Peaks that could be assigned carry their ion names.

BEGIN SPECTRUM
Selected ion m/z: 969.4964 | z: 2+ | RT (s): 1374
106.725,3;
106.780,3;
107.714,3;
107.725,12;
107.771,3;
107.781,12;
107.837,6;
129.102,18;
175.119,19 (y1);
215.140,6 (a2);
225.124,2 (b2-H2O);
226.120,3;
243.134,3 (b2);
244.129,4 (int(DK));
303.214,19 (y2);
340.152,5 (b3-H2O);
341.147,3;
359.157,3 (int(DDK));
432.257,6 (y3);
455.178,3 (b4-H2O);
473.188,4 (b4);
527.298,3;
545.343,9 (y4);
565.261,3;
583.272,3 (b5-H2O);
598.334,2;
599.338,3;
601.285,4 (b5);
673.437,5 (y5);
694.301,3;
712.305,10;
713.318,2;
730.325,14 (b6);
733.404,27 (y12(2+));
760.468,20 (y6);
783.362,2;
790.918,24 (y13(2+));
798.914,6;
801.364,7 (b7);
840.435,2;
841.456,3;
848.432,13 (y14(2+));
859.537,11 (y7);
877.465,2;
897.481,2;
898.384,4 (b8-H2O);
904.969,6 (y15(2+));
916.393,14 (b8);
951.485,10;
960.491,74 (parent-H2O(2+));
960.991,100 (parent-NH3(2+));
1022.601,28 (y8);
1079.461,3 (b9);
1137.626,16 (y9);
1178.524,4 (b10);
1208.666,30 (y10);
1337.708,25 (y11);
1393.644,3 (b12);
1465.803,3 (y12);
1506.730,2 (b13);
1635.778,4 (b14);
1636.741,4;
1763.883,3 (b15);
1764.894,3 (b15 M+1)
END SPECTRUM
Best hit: ELDDKEADYVSKLEKR [very high]
Modified residues: none | Theoretical neutral mass: 1936.9742 Da | Precursor mass error: +2.1 ppm | Bond coverage: 15 of 15 | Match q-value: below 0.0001 | Species: Akkermansia muciniphila

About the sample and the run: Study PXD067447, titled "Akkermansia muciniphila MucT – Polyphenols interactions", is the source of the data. The sample was taken from Akkermansia muciniphila ATCC BAA-835. Conditions of this sample: strain: MucT (ATCC BAA-835); material: cells; medium: basal medium; treatment: vehicle control; time: 21 h. The protease used was trypsin. The fragmentation method was HCD, and the measurements were made on Orbitrap Exploris 480.